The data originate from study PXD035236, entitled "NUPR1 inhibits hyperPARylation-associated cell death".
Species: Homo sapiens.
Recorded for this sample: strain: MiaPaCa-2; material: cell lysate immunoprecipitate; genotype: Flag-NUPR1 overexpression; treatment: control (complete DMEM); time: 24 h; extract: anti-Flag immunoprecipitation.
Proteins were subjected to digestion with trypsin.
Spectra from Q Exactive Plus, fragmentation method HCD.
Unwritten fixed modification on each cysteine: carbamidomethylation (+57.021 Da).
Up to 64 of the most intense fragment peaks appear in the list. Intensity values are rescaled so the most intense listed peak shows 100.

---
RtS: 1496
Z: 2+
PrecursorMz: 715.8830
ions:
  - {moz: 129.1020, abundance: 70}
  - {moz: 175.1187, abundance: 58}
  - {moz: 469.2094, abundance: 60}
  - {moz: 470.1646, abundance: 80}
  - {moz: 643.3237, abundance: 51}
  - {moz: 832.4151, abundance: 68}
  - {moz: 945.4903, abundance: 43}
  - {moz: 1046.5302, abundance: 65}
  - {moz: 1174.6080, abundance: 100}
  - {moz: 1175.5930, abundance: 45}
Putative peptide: KQQTLEAEEAKR, 90%
Modifications: none
Elemental formula: C59H103N19O22
Calculated monoisotopic mass: 1429.7525 Da
Cleavages seen: 5 of 11
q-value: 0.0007
Source protein: Drebrin (DBN1, Q16643)
Protein's organism: Homo sapiens
Neutral mass: 1429.751 Da
Interpreted peaks:
175.1187  y1 +R
832.4151  y7
945.4903  y8 +L
1046.5302  y9 +T
1174.6080  y10 +Q
643.3237  y11-NH3^2